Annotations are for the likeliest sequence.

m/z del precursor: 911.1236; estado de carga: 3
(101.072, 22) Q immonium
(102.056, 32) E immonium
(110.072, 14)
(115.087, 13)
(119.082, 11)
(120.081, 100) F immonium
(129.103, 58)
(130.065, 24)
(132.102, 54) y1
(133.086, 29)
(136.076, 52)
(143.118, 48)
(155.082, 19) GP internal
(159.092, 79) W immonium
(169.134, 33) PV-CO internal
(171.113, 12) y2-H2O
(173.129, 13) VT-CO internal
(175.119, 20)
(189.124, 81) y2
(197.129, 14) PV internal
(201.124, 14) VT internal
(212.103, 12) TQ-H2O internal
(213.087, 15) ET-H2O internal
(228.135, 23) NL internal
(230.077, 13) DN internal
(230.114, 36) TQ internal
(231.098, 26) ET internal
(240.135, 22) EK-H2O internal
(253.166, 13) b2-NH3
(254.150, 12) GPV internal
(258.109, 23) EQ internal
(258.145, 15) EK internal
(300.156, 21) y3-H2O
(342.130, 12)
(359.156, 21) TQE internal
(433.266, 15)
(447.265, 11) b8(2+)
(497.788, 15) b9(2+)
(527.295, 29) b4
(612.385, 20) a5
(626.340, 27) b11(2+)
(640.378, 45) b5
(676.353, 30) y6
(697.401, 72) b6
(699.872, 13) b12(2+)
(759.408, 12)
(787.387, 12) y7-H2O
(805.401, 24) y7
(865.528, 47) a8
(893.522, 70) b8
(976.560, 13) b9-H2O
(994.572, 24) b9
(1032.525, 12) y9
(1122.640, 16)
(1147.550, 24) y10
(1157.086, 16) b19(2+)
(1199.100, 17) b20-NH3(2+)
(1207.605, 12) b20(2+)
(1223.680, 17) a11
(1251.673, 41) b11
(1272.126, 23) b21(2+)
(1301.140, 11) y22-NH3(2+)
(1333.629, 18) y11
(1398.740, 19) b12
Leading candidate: LREQLGPVTQEFWDNLEKETEGL, 0.99
Mods: none
Molecular formula: C121H187N31O41
Precursor mass error: -0.4 ppm
Matched intensity: 81%
Residues whose order the peaks leave open: L1-Q4, P7-V8, Q10-E11, N15-L16, K18-E19

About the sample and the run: Sample: Homo sapiens. The sample: material: plasma; extract: strong anion exchange eluate, 0.4 M NaCl, chondroitinase ABC; method: Q Exactive, HCD. Peptides were fragmented with HCD.